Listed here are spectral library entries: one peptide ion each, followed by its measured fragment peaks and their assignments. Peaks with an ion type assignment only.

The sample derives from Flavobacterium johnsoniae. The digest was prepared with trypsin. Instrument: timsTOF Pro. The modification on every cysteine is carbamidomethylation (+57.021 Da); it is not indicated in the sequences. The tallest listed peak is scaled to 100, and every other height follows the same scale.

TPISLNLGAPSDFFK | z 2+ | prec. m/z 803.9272
312.194	3	b3
371.230	1	a4
381.209	2	b4-H2O
399.223	8	b4
441.248	4	y3
447.185	1	int. PSDF
494.302	3	b5-H2O
497.204	1	int. SDFF
512.318	2	b5
608.349	3	b6-H2O
626.350	10	b6
721.432	3	b7-H2O
722.413	1	b7-NH3
739.437	5	b7
740.364	16	y6
744.397	1	y14-H2O²⁺
794.935	2	precursor-H2O²⁺
811.400	4	y7
850.471	2	b9-NH3
867.481	3	b9
868.421	27	y8
981.510	9	y9
1095.543	18	y10
1166.621	1	b12
1208.626	5	y11
1295.665	9	y12
1505.793	16	y14
1606.848	100	precursor
Estimated probability: 99%

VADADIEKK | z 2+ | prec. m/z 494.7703
229.118	3	int. DI
302.100	3	int. DAD
373.136	9	int. ADAD
404.251	6	y3
409.715	3	y7²⁺
445.235	4	y8²⁺
486.253	4	precursor-NH3²⁺
517.334	4	y4
614.353	1	y5-H2O
632.367	20	y5
703.396	33	y6
800.413	10	y7-H2O
818.426	100	y7
871.445	3	y8-H2O
889.464	88	y8
Estimated probability: 99%

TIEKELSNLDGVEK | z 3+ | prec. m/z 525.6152
387.185	23	int. EKE
432.245	51	y4
500.270	26	int. IEKE
547.275	84	y5
601.314	23	b5
607.321	11	y11-H2O²⁺
660.361	42	y6
696.397	10	b6-H2O
774.400	53	y7
783.413	5	b7-H2O
801.433	12	b7
844.408	11	y8-NH3
861.434	26	y8
897.485	11	b8-H2O
915.482	43	b8
974.511	6	y9
1085.542	8	y10-H2O
1103.560	19	y10
1342.686	100	y12-H2O
1360.694	69	y12
1473.780	35	y13
Estimated probability: 99%